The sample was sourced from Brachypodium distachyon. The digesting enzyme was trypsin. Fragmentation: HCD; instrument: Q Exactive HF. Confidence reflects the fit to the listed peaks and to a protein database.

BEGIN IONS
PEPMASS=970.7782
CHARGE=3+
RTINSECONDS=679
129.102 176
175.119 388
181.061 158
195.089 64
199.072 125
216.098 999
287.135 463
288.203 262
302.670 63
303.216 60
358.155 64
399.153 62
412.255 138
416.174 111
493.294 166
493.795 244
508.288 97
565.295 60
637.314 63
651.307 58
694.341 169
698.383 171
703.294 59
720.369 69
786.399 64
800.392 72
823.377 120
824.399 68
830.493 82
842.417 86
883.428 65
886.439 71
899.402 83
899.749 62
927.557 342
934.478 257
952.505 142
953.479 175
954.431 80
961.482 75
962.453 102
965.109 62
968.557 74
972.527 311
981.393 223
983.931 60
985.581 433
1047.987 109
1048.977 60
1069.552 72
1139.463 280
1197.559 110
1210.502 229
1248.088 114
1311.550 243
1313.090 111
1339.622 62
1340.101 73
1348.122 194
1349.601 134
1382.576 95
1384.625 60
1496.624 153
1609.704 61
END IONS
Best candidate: SQAETGEIKGHYLNATAGTC[Carbamidomethyl]E[Dehydrated]EM[Oxidation]MKR (35%); else SQAETGEIKGHYLNATAGTC[Carbamidomethyl]EE[Dehydrated]M[Oxidation]MKR (35%); else SQAETGEIKGHYLNATAGTC[Carbamidomethyl]E[Dehydrated]EMM[Oxidation]KR (15%)
The site of the modification is ambiguous.
Neutral mass: 2909.313 Da
Peak assignments, assuming the first:
ion	m/z
y1	175.119
int. GH	195.089
b2-NH3	199.072
b2	216.098
b3	287.135
y2	303.216
b4-NH3	399.153
b4	416.174
b12++	651.307
b7	703.294
b15++	800.392
b16-NH3++	842.417
b17++	886.439
parent-NH3+++	965.109
y7	981.393
y17++	983.931
y18++	1047.987
y9	1139.463
y21++	1197.559
y10	1210.502
y22++	1248.088
y11	1311.550
y24-NH3++	1339.622
y24++	1348.122
y12	1382.576
y13	1496.624
y14	1609.704